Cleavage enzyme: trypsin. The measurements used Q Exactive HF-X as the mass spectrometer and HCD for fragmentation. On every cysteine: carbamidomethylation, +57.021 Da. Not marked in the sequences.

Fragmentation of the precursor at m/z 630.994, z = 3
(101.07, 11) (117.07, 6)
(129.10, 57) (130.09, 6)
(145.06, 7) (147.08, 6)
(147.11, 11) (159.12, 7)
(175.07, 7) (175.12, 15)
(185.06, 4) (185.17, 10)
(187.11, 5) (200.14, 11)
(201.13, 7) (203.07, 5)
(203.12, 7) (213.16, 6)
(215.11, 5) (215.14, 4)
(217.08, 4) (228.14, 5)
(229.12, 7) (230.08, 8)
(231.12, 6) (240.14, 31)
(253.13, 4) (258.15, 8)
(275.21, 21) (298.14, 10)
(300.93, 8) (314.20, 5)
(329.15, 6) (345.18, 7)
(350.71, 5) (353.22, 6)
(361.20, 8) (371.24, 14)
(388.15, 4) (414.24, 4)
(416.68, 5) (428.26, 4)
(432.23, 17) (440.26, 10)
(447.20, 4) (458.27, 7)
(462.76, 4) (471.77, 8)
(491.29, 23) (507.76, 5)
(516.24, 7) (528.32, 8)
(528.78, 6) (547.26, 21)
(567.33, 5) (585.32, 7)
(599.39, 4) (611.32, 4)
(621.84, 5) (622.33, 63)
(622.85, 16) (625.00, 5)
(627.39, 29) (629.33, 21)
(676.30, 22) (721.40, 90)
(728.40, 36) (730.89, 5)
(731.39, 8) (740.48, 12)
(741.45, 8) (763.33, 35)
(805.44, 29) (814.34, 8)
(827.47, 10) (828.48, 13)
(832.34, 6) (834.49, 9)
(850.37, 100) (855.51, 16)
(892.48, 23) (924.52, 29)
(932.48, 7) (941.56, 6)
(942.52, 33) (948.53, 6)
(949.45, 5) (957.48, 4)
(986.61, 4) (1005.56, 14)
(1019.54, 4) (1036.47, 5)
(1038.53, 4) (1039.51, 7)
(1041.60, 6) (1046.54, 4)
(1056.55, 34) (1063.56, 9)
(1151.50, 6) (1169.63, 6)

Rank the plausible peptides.
KALNTVIDSVSSEDQER
Conf.: very strong
Competing matches: none

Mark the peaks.
101.07 → immonium Q
175.12 → y1
200.14 → b2
314.20 → b6 2+
416.68 → y7-H2O 2+
428.26 → b8 2+
432.23 → y3
528.32 → b5
547.26 → y4
627.39 → b6
676.30 → y5
740.48 → b7
763.33 → y6
850.37 → y7
855.51 → b8
924.52 → b9-H2O
1036.47 → y9
1041.60 → b10
1151.50 → y10
Likely co-fragmented peptide: EKLSPVLAM[Oxidation]MK/2 at m/z 631.86, with y1 147.11, b2 258.15, b3 371.24, b4 458.27, y7 805.44, y8 892.48, y9 1005.56